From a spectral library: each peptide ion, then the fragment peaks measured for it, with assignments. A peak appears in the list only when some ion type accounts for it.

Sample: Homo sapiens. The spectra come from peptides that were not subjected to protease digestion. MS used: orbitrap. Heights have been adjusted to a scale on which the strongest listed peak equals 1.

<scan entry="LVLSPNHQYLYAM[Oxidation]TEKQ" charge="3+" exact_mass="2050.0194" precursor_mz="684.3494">
<mz_values>147.077 173.129 185.165 201.124 212.104 213.160 249.089 258.146 275.171 359.196 477.223 505.262 640.284 652.299 659.333 723.338 753.374 787.881 819.882 822.396 831.398 863.399 886.399 919.942 999.476 1052.543 1162.538 1165.643 1290.616</mz_values>
<intensity_values>0.11 0.03 1.00 0.07 0.03 0.54 0.02 0.02 0.21 0.03 0.04 0.11 0.04 0.05 0.03 0.15 0.04 0.02 0.04 0.11 0.04 0.04 0.17 0.05 0.04 0.06 0.07 0.03 0.03</intensity_values>
<label>"y1" "internal LS-CO" "a2" "internal LS" "internal PN" "b2" "internal M[Oxidation]T" "y2-NH3" "y2" "internal TEK" "internal PNHQ" "y4" "internal PNHQY" "y5" "y6-CH4SO" "y6" "internal PNHQYL" "y13-CH4SO++" "y13++" "y7-CH4SO" "y14-CH4SO++" "y14++" "y7" "y15++" "y8" "b9" "y9" "b10" "y10"</label>
</scan>
Certainty: 99%

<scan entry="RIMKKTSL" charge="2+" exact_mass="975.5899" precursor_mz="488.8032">
<mz_values>74.061 84.081 86.097 101.108 104.053 112.087 129.113 132.102 201.123 219.135 270.193 329.216 379.738 401.234 414.245 423.255 448.273 529.329 639.410 640.397 657.424 740.453 758.476 976.597</mz_values>
<intensity_values>0.07 0.77 0.29 0.03 0.08 0.06 0.02 0.12 0.07 0.26 0.03 0.07 0.03 0.07 0.03 0.11 0.04 0.25 0.02 0.02 0.37 0.07 0.04 1.00</intensity_values>
<label>"T immonium" "K-NH3 immonium" "L/I immonium" "K immonium" "M immonium" "R-NH3 immonium" "a1" "y1" "y2-H2O" "y2" "b2" "b5++" "b6++" "b3" "b7-H2O++" "b7++" "y4" "b4" "b5-H2O" "b5-NH3" "b5" "b6-H2O" "b6" "parent"</label>
</scan>
Certainty: 99%